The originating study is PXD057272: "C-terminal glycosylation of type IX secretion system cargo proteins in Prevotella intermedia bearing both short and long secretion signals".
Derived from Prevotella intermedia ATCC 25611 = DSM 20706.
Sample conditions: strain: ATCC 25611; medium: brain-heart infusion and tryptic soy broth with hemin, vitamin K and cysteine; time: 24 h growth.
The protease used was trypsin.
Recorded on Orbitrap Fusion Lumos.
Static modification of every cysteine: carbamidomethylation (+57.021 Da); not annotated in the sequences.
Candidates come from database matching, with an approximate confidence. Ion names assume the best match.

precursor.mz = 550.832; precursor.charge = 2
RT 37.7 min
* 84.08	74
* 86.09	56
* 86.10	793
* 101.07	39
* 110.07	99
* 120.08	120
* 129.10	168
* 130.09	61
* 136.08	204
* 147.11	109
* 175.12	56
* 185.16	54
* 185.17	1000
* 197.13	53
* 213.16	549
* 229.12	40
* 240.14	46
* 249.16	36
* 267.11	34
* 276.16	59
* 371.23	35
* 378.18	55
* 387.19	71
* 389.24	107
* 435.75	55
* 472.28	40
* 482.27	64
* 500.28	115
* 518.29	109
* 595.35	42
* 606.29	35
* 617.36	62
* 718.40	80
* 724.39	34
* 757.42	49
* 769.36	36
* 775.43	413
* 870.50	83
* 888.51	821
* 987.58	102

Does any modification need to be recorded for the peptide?
The answer is no.

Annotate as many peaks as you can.
- K-NH3 immonium, 84.08
- L/I immonium, 86.10
- y1-H2O, 129.10
- y1-NH3, 130.09
- y1, 147.11
- a2, 185.17
- b2, 213.16
- internal VE, 229.12
- y2, 276.16
- y3-H2O, 371.23
- internal GTVE, 387.19
- y3, 389.24
- y8-H2O^2, 435.75
- y4-H2O, 500.28
- y4, 518.29
- y5, 617.36
- y6, 718.40
- y7-H2O, 757.42
- y7, 775.43
- y8-H2O, 870.50
- y8, 888.51
- y9, 987.58

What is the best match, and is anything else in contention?
IVLGTVEIEK
P(correct): 0.99

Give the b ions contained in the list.
b2.